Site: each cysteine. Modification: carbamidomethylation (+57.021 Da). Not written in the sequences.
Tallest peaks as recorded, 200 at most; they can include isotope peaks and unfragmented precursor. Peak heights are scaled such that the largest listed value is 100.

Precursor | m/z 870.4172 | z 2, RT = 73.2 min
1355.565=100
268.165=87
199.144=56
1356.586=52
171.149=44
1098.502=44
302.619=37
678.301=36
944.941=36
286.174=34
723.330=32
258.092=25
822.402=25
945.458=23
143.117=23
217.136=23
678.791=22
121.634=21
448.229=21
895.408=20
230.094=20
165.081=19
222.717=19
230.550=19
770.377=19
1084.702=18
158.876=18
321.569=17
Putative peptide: VVSVPCFEVFDAQDK (high)
Modified residues: only the fixed ones; Molecular formula: C78H118N18O25S; Monoisotopic mass: 1738.8236 Da; Intensity explained: 39%; Protein match: Transketolase (ASPBRDRAFT_194499, A0A1L9UPI5); Residues: 585-599; Organism: Aspergillus brasiliensis; Precursor neutral mass: 1738.820 Da; Order not fixed by the main ion series: P5-C6, F7-E8, F10-K15
What each peak is: 268.165 is b3-H2O, 199.144 is b2, 171.149 is a2, 1098.502 is y9, 678.301 is y11 2+, 286.174 is b3, 723.330 is y6, 822.402 is y7

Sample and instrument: organism=Aspergillus brasiliensis CBS 101740. Conditions of this sample: strain: CBS 101740; material: conidia; treatment: untreated control; dose: 0 J/cm2. Cleaved with trypsin. What were the spectra measured on? Q Exactive HF.